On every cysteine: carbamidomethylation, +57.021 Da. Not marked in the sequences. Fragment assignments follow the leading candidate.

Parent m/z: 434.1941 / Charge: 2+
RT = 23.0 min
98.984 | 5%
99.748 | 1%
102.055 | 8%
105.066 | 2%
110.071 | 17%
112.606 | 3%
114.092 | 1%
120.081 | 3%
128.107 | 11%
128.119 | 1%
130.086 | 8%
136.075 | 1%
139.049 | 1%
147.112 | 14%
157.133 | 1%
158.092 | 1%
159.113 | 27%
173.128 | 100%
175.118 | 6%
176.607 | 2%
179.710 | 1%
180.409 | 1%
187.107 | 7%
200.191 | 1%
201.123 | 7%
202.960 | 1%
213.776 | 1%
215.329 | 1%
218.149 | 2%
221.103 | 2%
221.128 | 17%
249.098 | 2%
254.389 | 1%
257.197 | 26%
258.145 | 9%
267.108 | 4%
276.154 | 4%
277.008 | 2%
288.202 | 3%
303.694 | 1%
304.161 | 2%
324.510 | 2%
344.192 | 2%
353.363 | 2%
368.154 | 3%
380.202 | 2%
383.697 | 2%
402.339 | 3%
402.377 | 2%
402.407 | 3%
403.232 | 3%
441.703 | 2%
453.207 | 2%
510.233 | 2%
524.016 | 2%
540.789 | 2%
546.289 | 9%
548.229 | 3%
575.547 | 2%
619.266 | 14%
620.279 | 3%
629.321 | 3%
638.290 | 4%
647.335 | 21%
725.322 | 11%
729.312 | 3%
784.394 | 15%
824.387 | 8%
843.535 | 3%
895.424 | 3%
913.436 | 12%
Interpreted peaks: 102.06 immonium E | 120.08 immonium F | 158.09 y1-NH3 | 175.12 y1 | 221.13 a2 | 304.16 y2 | 548.23 y4 | 619.27 y5
Proposed peptide: TFADEER
Reliability: 90%
Modifications: none
Calculated mass: 866.3770 Da
Precursor mass error: -3.9 ppm
Matched intensity: 12%
Measured neutral mass: 866.374 Da
Residues whose order the peaks leave open: T1-F2, D4-E5
Looks chimeric with: SISVEHTGNVEK, 3+, precursor 433.89. Ions: 147.11 y1 | 201.12 b2 | 276.15 y2 | 546.29 y5 | 647.34 y6 | 784.39 y7 | 913.44 y8

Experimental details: Source species: Schistosoma mansoni. The sample: material: esophageal fragment of adult worm; time: adult, 45 days after mouse infection. enzyme=trypsin. The spectra were recorded on Q Exactive HF.